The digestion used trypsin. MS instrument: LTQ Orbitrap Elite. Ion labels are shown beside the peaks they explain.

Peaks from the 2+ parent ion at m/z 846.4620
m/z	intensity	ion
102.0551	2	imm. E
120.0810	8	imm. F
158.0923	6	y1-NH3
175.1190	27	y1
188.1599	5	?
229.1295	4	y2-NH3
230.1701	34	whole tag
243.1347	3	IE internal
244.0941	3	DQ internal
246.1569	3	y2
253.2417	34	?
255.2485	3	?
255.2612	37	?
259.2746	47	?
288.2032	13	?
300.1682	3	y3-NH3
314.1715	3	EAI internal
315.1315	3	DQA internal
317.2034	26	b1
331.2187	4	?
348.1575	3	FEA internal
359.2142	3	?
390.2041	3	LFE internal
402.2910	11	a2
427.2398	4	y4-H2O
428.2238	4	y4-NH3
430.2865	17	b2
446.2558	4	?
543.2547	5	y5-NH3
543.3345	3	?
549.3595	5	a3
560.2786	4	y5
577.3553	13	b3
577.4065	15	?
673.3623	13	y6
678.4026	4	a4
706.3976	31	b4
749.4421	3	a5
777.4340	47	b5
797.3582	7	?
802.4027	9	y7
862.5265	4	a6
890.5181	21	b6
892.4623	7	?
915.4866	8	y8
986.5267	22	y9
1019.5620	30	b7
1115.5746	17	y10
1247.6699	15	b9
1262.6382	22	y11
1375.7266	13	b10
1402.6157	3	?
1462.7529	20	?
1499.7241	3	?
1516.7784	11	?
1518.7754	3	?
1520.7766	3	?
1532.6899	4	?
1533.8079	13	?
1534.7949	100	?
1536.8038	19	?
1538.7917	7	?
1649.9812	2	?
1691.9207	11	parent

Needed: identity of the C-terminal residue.
It is arginine (R).

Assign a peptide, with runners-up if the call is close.
(+229.16)-SLFEAIEIDQAAR
Certainty: confident, 99%
Close rivals: none in contention